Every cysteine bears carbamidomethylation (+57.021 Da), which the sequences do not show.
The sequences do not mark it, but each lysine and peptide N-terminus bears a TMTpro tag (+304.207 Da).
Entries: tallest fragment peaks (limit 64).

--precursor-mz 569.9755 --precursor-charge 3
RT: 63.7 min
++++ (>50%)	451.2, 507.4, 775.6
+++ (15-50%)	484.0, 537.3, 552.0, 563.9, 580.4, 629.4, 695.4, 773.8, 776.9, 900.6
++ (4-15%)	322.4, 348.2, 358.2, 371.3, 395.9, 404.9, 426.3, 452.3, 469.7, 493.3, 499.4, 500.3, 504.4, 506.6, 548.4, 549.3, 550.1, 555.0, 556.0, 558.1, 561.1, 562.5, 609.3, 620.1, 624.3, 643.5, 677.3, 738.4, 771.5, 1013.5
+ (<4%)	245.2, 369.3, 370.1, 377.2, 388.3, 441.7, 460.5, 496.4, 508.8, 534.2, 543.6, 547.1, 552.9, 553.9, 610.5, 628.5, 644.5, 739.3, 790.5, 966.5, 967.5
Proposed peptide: M(+15.99)ATFEIDEK
Probability: 0.99
Calculated monoisotopic mass: 1706.9046 Da; Mass error: +0.0 ppm; Bonds covered: 5 of 8; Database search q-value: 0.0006; Protein match: Insulin-degrading enzyme (IDE, P14735); Residues the ladder does not order: M1-T3, E8-K9
Annotation:
y2 580.4
y3 695.4
y4(2+) 404.9
b3 624.3
b4 771.5
b5 900.6
b5(2+) 451.2
b6 1013.5
b6(2+) 507.4
y2-H2O 562.5
y3-H2O 677.3
y4-H2O 790.5
y4-H2O(2+) 395.9

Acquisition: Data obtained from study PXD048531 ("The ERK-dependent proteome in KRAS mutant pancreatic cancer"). Material from Homo sapiens was analysed. Sample conditions: material: cultured cells; health: pancreatic ductal adenocarcinoma (KRAS mutant); extract: total peptides (global proteome); multiplexed conditions: SCH772984 1 uM vs vehicle (DMSO), 1 h and 24 h; fraction: 15. Digestion protease: trypsin. Which instrument and fragmentation? Orbitrap Fusion Lumos and CID. The fragment scans are low resolution (about ±0.5 m/z).